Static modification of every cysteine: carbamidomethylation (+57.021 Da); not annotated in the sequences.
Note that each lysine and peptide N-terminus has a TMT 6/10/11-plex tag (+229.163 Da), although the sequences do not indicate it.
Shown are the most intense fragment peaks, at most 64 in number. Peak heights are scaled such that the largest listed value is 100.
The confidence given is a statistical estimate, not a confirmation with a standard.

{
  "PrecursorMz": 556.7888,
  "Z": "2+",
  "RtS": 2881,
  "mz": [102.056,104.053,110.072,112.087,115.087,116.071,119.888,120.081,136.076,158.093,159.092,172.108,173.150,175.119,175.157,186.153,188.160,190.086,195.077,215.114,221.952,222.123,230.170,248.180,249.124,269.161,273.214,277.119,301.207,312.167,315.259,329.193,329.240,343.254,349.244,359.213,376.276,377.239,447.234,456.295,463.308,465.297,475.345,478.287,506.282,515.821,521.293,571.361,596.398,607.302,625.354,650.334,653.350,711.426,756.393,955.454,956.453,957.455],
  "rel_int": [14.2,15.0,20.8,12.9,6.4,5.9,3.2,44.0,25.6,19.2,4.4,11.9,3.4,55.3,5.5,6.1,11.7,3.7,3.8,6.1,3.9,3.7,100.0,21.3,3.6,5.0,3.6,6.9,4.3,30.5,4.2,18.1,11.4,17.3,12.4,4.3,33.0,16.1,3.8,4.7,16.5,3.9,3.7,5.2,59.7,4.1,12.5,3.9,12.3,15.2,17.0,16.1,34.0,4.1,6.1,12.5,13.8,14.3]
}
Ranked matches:
- FEFMPGR (0.90)
Mods: only the fixed ones
Elemental formula: C49[13C]4H78N11[15N]O12S
Precursor error: -5.1 ppm
Cleavages seen: 5 of 6
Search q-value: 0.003
Order not shown by the fragments: P5-G6
Ion assignments: 102.056: imm(E); 104.053: imm(M); 112.087: imm(R-NH3); 120.081: imm(F); 158.093: y1-NH3; 175.119: y1; 215.114: y2-NH3; 230.170: intact tag; 249.124: EF-CO internal; 277.119: EF internal; 312.167: y3-NH3; 329.193: y3; 349.244: a1; 377.239: b1; 478.287: a2; 506.282: b2; 607.302: y5; 625.354: a3; 653.350: b3

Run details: The sample was prepared from Danio rerio. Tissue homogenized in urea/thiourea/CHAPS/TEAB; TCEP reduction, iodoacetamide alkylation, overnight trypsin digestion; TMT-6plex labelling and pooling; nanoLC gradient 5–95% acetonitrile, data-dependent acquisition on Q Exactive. Sample details: material: testis; time: 21 days exposure. Proteolysis was carried out with trypsin. Instrument of acquisition: Q Exactive.